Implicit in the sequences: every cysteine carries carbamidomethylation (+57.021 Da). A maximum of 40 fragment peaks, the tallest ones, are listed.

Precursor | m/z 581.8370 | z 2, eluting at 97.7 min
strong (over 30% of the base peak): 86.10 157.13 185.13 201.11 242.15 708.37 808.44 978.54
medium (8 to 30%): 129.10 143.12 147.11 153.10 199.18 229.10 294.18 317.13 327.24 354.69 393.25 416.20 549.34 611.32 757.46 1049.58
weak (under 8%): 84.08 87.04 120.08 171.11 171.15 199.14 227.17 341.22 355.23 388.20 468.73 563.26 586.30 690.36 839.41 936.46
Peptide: LAGLVCGVVFK - firm, 99%
Modifications: only the fixed ones
Calculated mass: 1161.6580 Da
Matched intensity: 60%
Bonds covered: 8 of 10
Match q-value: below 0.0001
Observed mass: 1161.659 Da
Order not shown by the fragments: V5-C6, G7-V8
Explained peaks: 147.11 = y1, 294.18 = y2, 393.25 = y3, 549.34 = y5, 808.44 = y7, 978.54 = y9, 1049.58 = y10, 185.13 = b2, 242.15 = b3, 355.23 = b4, 129.10 = y1-H2O, 157.13 = a2, 327.24 = a4, 143.12 = internal-GL-CO, 171.11 = internal-GL, 171.15 = internal-VV-CO, 199.14 = internal-VV, 317.13 = internal-VCG, 341.22 = internal-AGLV, 416.20 = internal-VCGV, 84.08 = immonium K-NH3, 86.10 = immonium L/I, 120.08 = immonium F
Apparently also in the isolation window: LIPMPPGYFK, 2+, precursor 581.82. Ions: 227.17 = b2, 611.32 = y5, 708.37 = y6, 839.41 = y7, 936.46 = y8

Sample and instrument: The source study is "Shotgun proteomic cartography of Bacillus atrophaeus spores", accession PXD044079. In terms of species, the sample is from Bacillus atrophaeus ATCC 9372. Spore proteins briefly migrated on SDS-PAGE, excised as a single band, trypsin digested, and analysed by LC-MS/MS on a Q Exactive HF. Recorded for this sample: strain: ATCC 9372; material: spores; extract: SDS-PAGE single band, trypsin digest. For digestion, trypsin was used. The data come from Q Exactive HF.